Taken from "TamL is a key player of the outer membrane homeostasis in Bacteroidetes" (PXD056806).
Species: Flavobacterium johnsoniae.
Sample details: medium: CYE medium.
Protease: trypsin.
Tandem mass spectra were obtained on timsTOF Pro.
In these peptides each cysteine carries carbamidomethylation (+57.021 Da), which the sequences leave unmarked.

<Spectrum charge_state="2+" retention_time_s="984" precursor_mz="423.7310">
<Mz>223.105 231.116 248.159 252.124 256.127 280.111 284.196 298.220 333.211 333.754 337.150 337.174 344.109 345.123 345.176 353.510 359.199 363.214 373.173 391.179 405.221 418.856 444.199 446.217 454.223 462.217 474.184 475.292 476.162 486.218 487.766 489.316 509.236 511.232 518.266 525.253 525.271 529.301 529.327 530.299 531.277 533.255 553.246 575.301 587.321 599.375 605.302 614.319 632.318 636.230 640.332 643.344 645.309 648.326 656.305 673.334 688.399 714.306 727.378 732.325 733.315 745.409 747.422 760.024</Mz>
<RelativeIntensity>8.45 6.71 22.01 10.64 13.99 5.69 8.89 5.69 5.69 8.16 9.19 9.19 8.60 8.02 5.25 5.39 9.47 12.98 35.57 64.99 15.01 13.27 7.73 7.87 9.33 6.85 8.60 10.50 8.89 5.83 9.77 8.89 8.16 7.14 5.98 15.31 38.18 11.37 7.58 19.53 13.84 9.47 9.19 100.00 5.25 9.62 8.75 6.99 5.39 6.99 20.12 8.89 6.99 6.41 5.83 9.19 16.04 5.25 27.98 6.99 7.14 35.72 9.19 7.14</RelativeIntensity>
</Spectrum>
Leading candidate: TGIIAEDK - 0.99
Chemical formula: C36H63N9O14
Calculated monoisotopic mass: 845.4494 Da
Precursor error: -2.4 ppm
Share of listed intensity explained: 32%
Source protein: Xaa-Pro aminopeptidase (Fjoh_0276, A5FN99)
Residues: 182-189
Taxon: Flavobacterium johnsoniae
Observed mass: 845.447 Da
Order not fixed by the main ion series: E6-K8
Assigned peaks: 284.196 internal GII, 373.173 y3-H2O, 391.179 y3, 462.217 y4, 575.301 y5, 688.399 y6, 745.409 y7